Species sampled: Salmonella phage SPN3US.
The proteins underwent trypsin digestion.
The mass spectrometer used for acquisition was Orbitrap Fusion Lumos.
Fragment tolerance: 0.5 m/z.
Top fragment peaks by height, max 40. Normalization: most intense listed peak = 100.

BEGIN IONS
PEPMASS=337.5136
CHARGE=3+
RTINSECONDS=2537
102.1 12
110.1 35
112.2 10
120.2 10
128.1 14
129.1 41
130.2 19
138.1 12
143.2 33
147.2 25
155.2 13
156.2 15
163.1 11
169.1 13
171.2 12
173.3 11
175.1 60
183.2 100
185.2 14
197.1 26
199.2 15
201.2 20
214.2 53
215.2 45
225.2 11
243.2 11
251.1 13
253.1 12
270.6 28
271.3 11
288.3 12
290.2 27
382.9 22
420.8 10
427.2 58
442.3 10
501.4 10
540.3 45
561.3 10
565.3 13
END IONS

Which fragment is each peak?
175.1 [y_1], 290.2 [y_2], 427.2 [y_3], 214.2 [y_3(2+)], 540.3 [y_4], 270.6 [y_4(2+)], 102.1 [a_1], 201.2 [a_2], 110.1 [immonium H]

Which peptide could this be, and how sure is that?
EVEILHDR (prob. 98%)

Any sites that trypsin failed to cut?
Count: 0.